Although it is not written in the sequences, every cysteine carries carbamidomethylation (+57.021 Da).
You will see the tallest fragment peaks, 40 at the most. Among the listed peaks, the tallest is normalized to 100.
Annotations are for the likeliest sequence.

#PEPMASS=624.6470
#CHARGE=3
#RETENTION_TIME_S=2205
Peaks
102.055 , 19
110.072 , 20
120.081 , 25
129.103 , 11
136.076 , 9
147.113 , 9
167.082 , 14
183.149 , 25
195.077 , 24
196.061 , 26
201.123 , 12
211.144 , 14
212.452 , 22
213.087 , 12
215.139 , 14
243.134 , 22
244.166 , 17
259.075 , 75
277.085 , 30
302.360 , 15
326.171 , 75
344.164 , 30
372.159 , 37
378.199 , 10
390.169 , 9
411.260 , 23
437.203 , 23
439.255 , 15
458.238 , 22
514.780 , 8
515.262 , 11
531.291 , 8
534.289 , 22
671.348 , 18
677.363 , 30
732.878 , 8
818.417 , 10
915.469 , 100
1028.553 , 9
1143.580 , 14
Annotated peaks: y1 (147.113) | y4 (378.199) | y6 (534.289) | y7 (671.348) | y8 (818.417) | y9 (915.469) | y9++ (458.238) | y10 (1028.553) | y10++ (514.780) | y11 (1143.580) | y13++ (677.363) | b2 (277.085) | b3 (390.169) | y1-H2O (129.103) | y14-H2O++ (732.878) | b2-CH4SO (213.087) | b2-H2O (259.075) | b3-CH4SO (326.171) | b3-H2O (372.159) | a1 (102.055) | int(PL-CO) (183.149) | int(PL) (211.144) | int(IE-CO) (215.139) | int(IE) (243.134) | int(PLDI) (439.255) | imm. H (110.072) | imm. F (120.081)
Candidate: EM(+15.99)IEPLDIPFHGVSSGK [very strong, 99%]
Calculated monoisotopic mass: 1870.9135 Da | Backbone bonds with an ion: 11 of 16 | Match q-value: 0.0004 | Protein: UDP-N-acetylglucosamine--N-acetylmuramyl-(pentapeptide) pyrophosphoryl-undecaprenol N-acetylglucosamine transferase (murG, Q5ZXC4) | Organism: Legionella pneumophila | Order not shown by the fragments: E1-M2, P5-L6, G12-V13, S14-G16

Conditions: The sample was obtained from Legionella pneumophila. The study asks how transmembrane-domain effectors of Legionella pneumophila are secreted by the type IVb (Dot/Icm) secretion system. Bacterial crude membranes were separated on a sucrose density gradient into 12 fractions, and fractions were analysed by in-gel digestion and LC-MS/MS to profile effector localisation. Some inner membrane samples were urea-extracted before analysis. Enzyme: trypsin. Instrument and fragmentation method: Q Exactive, HCD.